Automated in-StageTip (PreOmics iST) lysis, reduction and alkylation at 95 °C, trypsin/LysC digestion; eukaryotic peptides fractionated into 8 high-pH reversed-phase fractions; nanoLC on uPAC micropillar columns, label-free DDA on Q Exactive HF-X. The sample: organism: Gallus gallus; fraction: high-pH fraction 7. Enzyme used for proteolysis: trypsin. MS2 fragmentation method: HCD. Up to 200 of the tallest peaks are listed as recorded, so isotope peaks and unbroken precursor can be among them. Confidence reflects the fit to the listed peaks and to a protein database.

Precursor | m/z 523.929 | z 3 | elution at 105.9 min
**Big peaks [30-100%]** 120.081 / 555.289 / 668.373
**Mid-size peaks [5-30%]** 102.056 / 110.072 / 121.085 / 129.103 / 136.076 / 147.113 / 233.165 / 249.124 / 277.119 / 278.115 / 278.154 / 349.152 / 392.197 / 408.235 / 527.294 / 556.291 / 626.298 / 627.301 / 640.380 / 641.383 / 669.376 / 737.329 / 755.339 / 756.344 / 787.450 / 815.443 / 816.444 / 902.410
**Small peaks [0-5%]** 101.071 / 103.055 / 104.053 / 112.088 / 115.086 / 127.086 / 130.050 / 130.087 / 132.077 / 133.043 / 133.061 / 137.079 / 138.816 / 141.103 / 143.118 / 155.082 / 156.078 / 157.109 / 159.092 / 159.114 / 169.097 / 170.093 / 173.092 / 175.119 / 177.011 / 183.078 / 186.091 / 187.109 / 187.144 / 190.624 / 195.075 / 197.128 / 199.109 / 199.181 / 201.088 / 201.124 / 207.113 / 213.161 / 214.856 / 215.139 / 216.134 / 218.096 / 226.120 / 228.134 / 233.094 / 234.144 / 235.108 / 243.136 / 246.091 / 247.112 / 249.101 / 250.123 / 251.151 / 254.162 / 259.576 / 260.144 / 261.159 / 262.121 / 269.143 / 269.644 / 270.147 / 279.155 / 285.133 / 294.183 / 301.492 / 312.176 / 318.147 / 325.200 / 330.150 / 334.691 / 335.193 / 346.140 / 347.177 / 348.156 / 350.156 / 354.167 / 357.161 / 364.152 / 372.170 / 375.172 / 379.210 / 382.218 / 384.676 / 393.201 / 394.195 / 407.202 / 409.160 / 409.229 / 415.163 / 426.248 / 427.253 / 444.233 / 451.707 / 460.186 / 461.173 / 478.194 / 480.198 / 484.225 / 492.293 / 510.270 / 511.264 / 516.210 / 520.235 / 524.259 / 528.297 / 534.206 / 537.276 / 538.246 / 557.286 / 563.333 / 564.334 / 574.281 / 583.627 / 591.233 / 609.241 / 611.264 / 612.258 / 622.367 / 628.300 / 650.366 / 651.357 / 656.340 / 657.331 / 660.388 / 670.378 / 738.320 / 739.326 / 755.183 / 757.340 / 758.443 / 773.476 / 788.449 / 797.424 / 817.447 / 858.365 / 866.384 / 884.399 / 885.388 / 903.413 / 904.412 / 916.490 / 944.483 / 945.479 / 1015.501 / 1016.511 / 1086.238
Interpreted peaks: 120.081 -> immonium F; 555.289 -> b5; 668.373 -> b6; 626.298 -> y5; 755.339 -> y6; 556.291 -> b5 13C; 669.376 -> b6 13C; 640.380 -> a6; 136.076 -> immonium Y; 392.197 -> y3; 815.443 -> b7; 902.410 -> y7; 102.056 -> immonium E; 278.154 -> y2; 756.344 -> y6 13C; 527.294 -> a5; 147.113 -> y1; 627.301 -> y5 13C; 277.119 -> int. FE; 129.103 -> y1-H2O; 278.115 -> int. YN; 121.085 -> immonium F 13C; 349.152 -> int. AYN; 737.329 -> y6-H2O; 249.124 -> int. FE-CO; 233.165 -> int. LF-CO; 787.450 -> a7; 408.235 -> b4-H2O; 641.383 -> a6 13C; 816.444 -> b7 13C; 903.413 -> y7 13C; 130.087 -> y1-NH3; 375.172 -> y3-NH3; 944.483 -> b8; 426.248 -> b4; 738.320 -> y6-NH3; 104.053 -> immonium M; 235.108 -> int. AY; 670.378 -> b6 13C2; 650.366 -> b6-H2O; 788.449 -> a7 13C; 261.159 -> int. LF; 628.300 -> y5 13C2; 528.297 -> a5 13C; 348.156 -> int. FEA; 269.143 -> b5-H2O++; 537.276 -> b5-H2O; 207.113 -> int. AY-CO; 155.082 -> int. AT-H2O; 393.201 -> y3 13C; 945.479 -> b8 13C; 904.412 -> y7 13C2; 254.162 -> b2; 325.200 -> b3; 350.156 -> int. AYN 13C; 218.096 -> int. NM-CO; 269.644 -> b5-H2O++ 13C; 1016.511 -> y8 13C; 173.092 -> int. AT; 246.091 -> int. NM; 346.140 -> int. EAY-H2O; 478.194 -> int. EAYN; 334.691 -> b6++; 451.707 -> y7++; 885.388 -> y7-NH3; 1015.501 -> y8; 916.490 -> a8; 137.079 -> immonium Y 13C; 364.152 -> int. EAY; 215.139 -> int. EL-CO; 201.088 -> int. EA; 335.193 -> b6++ 13C; 260.144 -> y2-H2O; 279.155 -> y2 13C; 817.447 -> b7 13C2; 183.078 -> int. EA-H2O; 739.326 -> y6-NH3 13C; 112.088 -> immonium R-NH3; 270.147 -> int. PAT; 884.399 -> y7-H2O; 141.103 -> int. PA-CO; 427.253 -> b4 13C; 169.097 -> int. PA; 243.136 -> int. EL
Proposed peptide: RPATELFEAYNMK
Estimated probability: 0.99
PTMs: none | Formula: C70H108N18O21S | Intensity explained: 86% | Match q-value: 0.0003 | Protein: Nucleolar complex protein 3 homolog (NOC3L, A0A8V0Z576) | Position in protein: 724-736 | Neutral mass: 1568.765 Da | Order not shown by the fragments: R1-P2, A9-Y10